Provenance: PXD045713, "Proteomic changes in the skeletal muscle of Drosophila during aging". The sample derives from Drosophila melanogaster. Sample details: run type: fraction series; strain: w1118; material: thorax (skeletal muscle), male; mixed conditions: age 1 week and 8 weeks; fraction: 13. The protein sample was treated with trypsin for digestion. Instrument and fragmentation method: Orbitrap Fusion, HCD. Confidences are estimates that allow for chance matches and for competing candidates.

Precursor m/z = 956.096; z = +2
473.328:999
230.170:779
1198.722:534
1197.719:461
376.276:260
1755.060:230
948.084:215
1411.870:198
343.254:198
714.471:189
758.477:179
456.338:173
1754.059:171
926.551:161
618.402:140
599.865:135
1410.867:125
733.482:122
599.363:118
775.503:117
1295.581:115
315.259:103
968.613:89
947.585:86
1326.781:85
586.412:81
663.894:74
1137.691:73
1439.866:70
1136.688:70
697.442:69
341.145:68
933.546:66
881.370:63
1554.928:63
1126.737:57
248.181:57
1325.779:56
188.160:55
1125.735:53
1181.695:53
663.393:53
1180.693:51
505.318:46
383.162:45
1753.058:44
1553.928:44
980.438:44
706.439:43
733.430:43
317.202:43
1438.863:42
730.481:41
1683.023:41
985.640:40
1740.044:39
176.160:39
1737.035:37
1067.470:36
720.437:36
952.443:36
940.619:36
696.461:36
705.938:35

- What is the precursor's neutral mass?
  (m/z − 1.00728) × 2 = 1910.177 Da.

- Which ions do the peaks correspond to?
  376.28 y1 | 473.33 y2 | 586.41 y3 | 714.47 y4 | 926.55 y6 | 1136.69 y8 | 343.25 b1 | 456.34 b2 | 775.50 b4 | 985.64 b6 | 1197.72 b8 | 599.36 b8^2 | 1325.78 b9 | 663.39 b9^2 | 1438.86 b10 | 696.46 y4-H2O | 697.44 y4-NH3 | 758.48 b4-NH3 | 968.61 b6-NH3 | 1180.69 b8-NH3 | 315.26 a1 | 1410.87 a10 | 947.59 precursor-NH3^2 | 341.15 internal PDQ | 230.17 intact tag | 599.87 b8^2 13C | 663.89 b9^2 13C | 1137.69 y8 13C | 1181.70 b8-NH3 13C | 1198.72 b8 13C | 1326.78 b9 13C | 1411.87 a10 13C | 1439.87 b10 13C

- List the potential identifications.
  [TMT6plex]-ILYRPIPDQLPK[TMT6plex] - 99%

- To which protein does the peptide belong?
  Prohibitin 1 (Phb1, P24156), residues 94 to 105.

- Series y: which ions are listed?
  y1, y2, y3, y4, y6 and y8.